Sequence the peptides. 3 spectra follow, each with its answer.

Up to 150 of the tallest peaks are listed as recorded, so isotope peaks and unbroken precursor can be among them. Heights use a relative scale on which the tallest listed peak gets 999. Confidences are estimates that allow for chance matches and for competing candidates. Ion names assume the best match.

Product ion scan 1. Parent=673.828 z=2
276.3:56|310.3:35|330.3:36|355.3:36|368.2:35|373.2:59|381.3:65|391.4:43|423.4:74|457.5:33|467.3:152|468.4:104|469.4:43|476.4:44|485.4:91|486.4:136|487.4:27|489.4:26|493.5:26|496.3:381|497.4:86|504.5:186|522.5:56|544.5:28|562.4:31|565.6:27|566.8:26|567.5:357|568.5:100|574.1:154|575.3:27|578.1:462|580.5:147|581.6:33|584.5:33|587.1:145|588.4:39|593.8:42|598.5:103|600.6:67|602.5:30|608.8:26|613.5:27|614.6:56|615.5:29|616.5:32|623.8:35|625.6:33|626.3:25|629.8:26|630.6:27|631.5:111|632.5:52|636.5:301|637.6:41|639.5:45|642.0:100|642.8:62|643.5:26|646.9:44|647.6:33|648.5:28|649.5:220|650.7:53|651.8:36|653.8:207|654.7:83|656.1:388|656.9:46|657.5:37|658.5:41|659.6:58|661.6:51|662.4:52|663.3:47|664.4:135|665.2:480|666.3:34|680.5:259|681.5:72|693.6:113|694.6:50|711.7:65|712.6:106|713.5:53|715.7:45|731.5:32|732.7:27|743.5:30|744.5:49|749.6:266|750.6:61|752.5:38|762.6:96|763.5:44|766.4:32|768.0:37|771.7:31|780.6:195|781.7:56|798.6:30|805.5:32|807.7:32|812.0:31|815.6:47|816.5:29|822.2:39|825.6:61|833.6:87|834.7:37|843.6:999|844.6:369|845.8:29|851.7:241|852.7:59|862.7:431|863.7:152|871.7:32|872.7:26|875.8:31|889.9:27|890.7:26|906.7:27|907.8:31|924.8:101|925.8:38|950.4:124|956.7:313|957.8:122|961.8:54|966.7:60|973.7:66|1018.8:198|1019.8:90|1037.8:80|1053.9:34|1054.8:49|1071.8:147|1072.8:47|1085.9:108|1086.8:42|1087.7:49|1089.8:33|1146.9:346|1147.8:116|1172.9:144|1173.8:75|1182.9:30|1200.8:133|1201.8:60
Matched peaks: y2 +YK = 310.3, y3 +A = 381.3, y4 +D = 496.3, y5 +A = 567.5, y6 +I = 680.5, y7 +Y = 843.6, y8 +L = 956.7, y9 +E = 1085.9, y10 +S = 1172.9, y10 2+ = 587.1, b4 = 391.4, b5 +L = 504.5, b7 +YI = 780.6, b8 +A = 851.7, b10 +DA = 1037.8, b11 +Y = 1200.8, y7-H2O = 825.6, y10-H2O 2+ = 578.1, b5-H2O = 486.4, b6-H2O = 649.5, b7-H2O = 762.6, b8-H2O = 833.6, a5 = 476.4, precursor-H2O 2+ = 665.2, b5-H2O isotope = 487.4, y4 isotope = 497.4, y5 isotope = 568.5, b6-H2O isotope = 650.7, y6 isotope = 681.5, b7-H2O isotope = 763.5, b7 isotope = 781.7, b8-H2O isotope = 834.7, y7 isotope = 844.6, b8 isotope = 852.7, y8 isotope = 957.8, y9 isotope = 1086.8, y10 isotope = 1173.8, b11 isotope = 1201.8
Peptide: SSSELYIADAYK
Probability correct: 0.99

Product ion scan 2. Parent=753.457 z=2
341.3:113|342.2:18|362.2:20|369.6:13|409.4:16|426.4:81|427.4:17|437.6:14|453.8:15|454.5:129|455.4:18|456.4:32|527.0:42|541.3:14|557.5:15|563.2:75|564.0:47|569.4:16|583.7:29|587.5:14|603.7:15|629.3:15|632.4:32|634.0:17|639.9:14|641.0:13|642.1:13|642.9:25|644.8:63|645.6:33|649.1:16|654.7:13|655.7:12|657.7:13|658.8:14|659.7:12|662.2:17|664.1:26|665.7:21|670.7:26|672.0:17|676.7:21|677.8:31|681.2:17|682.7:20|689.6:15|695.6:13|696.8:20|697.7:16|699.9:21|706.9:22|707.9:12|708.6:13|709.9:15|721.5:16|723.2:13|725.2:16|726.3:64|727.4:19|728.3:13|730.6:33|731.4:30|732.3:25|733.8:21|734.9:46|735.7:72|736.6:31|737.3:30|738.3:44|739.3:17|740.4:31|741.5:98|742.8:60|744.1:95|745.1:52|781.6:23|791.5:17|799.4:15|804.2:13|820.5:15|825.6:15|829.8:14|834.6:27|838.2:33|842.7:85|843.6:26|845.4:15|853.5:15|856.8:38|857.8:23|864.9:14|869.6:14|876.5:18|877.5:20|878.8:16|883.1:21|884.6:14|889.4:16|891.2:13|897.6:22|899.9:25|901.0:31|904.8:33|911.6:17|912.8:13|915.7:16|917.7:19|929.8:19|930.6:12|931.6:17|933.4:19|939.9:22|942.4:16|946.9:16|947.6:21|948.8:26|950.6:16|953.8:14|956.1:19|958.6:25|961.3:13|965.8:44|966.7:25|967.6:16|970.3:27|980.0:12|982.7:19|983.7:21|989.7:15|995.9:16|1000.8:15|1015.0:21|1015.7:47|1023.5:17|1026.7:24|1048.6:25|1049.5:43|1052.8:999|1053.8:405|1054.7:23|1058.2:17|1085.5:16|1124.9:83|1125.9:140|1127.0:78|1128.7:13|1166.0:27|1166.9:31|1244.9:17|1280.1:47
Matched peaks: y6 = 632.4, y8 +PL = 842.7, y10 +PL = 1052.8, b3 +IIN = 341.3, b4 +I = 454.5, b8-H2O = 856.8, a4 = 426.4, b4 isotope = 455.4, y8 isotope = 843.6, y10 isotope = 1053.8
Peptide: IINIPLPLAEAVSR
Probability correct: 0.99

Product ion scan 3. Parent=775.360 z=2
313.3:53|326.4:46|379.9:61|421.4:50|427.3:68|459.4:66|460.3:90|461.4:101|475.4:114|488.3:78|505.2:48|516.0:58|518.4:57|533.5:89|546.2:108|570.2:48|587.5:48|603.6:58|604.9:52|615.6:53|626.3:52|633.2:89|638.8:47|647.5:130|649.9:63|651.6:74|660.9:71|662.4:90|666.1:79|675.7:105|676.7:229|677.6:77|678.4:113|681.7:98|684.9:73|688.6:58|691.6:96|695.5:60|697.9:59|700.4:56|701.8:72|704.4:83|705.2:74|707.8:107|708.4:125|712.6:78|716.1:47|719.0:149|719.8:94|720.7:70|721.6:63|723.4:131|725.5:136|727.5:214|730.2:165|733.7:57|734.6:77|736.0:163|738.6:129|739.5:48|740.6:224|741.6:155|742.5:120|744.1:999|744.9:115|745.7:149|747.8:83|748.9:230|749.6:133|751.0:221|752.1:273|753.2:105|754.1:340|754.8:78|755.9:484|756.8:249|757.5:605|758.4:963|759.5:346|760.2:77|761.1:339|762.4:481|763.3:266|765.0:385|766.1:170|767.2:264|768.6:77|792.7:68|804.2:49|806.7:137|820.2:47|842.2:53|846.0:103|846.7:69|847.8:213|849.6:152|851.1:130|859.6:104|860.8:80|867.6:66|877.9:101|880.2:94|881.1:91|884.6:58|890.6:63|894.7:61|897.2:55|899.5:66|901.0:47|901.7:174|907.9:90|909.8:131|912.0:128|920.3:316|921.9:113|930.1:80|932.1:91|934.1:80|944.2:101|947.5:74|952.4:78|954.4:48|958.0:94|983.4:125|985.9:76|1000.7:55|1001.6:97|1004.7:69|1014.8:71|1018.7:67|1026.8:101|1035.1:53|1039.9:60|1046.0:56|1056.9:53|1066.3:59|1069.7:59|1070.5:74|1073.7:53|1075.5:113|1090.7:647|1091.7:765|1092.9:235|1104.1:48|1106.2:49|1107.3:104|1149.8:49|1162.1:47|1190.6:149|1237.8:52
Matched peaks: y4 = 475.4, y10 = 1090.7, b3 +AQI = 313.3, b4 +M(ox) = 460.3, b6 +PM(ox) = 704.4, b7 +G = 761.1, b10 +NLS = 1075.5, b11 +D = 1190.6
Peptide: AQIM(ox)PM(ox)GNLSDGQR
Probability correct: 0.85

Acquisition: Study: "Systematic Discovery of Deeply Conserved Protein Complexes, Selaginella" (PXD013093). Organism: Selaginella moellendorffii. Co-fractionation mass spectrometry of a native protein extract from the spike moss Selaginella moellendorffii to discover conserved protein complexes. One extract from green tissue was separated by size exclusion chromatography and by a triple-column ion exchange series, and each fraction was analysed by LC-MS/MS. Digestion was done with trypsin. Spectra from Orbitrap Fusion Lumos. Fragment tolerance: 0.5 m/z.